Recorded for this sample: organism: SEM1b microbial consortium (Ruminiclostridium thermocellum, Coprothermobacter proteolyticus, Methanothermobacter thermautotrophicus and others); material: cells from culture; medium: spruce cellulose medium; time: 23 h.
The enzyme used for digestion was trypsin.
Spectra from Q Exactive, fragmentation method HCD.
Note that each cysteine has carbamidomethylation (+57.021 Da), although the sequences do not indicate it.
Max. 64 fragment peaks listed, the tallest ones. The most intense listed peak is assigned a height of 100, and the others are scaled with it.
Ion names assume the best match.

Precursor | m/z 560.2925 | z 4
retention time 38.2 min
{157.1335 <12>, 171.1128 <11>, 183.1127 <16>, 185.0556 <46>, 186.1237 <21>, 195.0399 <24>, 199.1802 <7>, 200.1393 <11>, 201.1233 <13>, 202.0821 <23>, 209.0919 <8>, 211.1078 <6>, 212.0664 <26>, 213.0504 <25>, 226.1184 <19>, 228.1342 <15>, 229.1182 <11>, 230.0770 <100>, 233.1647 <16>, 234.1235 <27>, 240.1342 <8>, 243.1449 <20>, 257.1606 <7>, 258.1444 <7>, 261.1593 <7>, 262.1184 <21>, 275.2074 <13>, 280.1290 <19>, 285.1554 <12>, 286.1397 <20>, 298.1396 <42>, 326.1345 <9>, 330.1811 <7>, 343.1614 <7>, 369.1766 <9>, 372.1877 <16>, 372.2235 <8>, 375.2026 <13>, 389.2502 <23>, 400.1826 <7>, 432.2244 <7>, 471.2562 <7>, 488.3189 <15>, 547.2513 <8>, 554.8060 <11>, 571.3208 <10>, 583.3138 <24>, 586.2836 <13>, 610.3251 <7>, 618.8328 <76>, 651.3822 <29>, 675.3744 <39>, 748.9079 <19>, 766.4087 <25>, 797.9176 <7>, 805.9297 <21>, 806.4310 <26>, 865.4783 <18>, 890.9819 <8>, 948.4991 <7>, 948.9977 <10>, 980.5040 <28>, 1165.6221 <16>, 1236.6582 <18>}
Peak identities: y2 +KK 275.2074, y3 +N 389.2502, y4 +V 488.3189, y5 +Y 651.3822, y6 +D 766.4087, y7 +V 865.4783, y8 +D 980.5040, y9++ +K 554.8060, y10 +G 1165.6221, y10++ 583.3138, y11 +A 1236.6582, y11++ 618.8328, y12++ +I 675.3744, y13++ +F 748.9079, y14++ +N 805.9297, y16++ +GL 890.9819, y17++ +D 948.4991, b2 +DN 230.0770, b3 +L 343.1614, y3-NH3 372.2235, y11-NH3++ 610.3251, b2-H2O 212.0664, b2-NH3 213.0504, b3-NH3 326.1345, a2 202.0821, int(GL) 171.1128, int(GK) 186.1237, int(NL-CO) 200.1393, int(LD-CO) 201.1233, int(NL) 228.1342, int(LD) 229.1182, int(FI-CO) 233.1647, int(NF-CO) 234.1235, int(NK) 243.1449, int(AGK) 257.1606, int(FI) 261.1593, int(NF) 262.1184, int(GLN) 285.1554, int(LDG) 286.1397, int(AGKD) 372.1877, int(LNF) 375.2026, int(NLDG) 400.1826, int(GLNF) 432.2244, y14++ M+1 806.4310, y17++ M+1 948.9977
Leading candidate: DNLDGLNFIAGKDVDYVNKK
Estimated confidence: near certain
Calculated monoisotopic mass: 2237.1328 Da | Precursor error: +3.6 ppm | Intensity explained: 76% | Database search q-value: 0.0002 | Protein's organism: Acetivibrio thermocellus | Neutral mass: 2237.141 Da | Order taken from the database: D1-N2, G5-L6